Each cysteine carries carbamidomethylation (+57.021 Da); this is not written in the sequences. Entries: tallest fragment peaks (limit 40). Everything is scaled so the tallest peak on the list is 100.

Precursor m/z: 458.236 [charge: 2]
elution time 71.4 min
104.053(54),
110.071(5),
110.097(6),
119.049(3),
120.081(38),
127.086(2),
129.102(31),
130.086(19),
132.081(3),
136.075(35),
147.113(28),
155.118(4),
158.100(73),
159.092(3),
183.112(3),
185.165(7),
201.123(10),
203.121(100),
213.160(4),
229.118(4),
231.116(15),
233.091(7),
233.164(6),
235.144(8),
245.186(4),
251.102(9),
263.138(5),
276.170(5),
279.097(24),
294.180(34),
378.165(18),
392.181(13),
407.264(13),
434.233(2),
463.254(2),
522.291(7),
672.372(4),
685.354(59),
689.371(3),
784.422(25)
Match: MVYDIFK [99%]
Chemical formula: C44H66N8O11S
Monoisotopic mass: 914.4572 Da
Backbone bonds with an ion: 6 of 6
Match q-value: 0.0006
Species: Brugia malayi
Termini: one end was not made by the enzyme
Stretches of unproven order: none
Fragment assignments: 203.121: a2+, 685.354: y5+, 104.053: immonium M, 120.081: immonium F, 136.075: immonium Y, 294.180: y2+, 129.102: y1-H2O+, 147.113: y1+, 784.422: y6+, 279.097: internal YD, 130.086: y1-NH3+, 378.165: internal VYD, 231.116: b2+, 407.264: y3+, 392.181: internal YDI, 201.123: internal DI-CO, 251.102: internal YD-CO, 235.144: internal VY-CO, 522.291: y4+, 263.138: internal VY, 276.170: y2-H2O+, 229.118: internal DI

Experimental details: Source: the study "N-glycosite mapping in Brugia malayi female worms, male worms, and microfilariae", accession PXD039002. The sample was prepared from Brugia malayi. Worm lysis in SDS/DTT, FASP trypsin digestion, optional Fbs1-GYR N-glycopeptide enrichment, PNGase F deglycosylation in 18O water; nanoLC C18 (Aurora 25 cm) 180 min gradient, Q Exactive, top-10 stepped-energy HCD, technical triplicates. The sample: material: microfilariae; time: microfilariae; treatment: PNGase F deglycosylation in 18O water; extract: total tryptic peptides (no enrichment). enzyme=trypsin. Fragmentation by HCD; spectra measured on Q Exactive.